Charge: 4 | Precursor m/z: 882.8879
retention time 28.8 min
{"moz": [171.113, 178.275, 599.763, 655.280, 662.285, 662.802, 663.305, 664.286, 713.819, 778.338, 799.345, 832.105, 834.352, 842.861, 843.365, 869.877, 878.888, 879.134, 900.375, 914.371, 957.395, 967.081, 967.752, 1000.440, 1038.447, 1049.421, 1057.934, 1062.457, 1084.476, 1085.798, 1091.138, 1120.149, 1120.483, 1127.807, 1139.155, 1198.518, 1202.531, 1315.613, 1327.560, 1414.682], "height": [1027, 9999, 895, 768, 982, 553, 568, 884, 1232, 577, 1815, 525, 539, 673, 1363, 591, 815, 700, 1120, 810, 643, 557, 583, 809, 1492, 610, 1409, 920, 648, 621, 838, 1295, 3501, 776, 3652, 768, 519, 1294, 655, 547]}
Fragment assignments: 171.113 = b2, 599.763 = y11++, 655.280 = y12-H2O++, 662.285 = y6, 664.286 = y12++, 713.819 = y13++, 778.338 = y14++, 799.345 = y7, 834.352 = y15-NH3++, 842.861 = y15++, 900.375 = y16++, 914.371 = y8, 957.395 = y17++, 967.081 = y26+++, 1038.447 = y28+++, 1049.421 = y19-NH3++, 1057.934 = y19++, 1084.476 = y10, 1091.138 = y30+++, 1120.149 = y31+++, 1120.483 = y31+++ isotope, 1139.155 = y32+++, 1198.518 = y11, 1315.613 = b13, 1327.560 = y12, 1414.682 = b14
Interpretation: IGSSADVIRADDDVSNNDEEVENGLDHGNSNDR
Probability correct: 99%
Elemental formula: C138H218N46O63 | Calculated monoisotopic mass: 3527.5269 Da | Error: -1.2 ppm | Matched intensity: 60% | Bond coverage: 18 of 32 | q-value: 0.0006 | Protein match: E3 ubiquitin-protein ligase TOM1 (TOM1, Q03280) | Organism: Saccharomyces cerevisiae | Precursor neutral mass: 3527.522 Da | Order not shown by the fragments: S4-A5, D6-V7, I8-D13, S15-N16, G24-L25, G28-R33

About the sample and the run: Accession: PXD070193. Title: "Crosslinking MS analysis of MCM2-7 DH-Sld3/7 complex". organism=Saccharomyces cerevisiae. Conditions of this sample: run type: fraction series; material: purified MCM2-7 double hexamer-Sld3/Sld7 protein complex; treatment: BS3 crosslinking; dose: 5 mM BS3; extract: tryptic peptides, size exclusion enriched crosslinked peptides; fraction: SEC fraction 7. Peptides were generated by digestion with trypsin. The mass spectrometer used for acquisition was Orbitrap Fusion Lumos.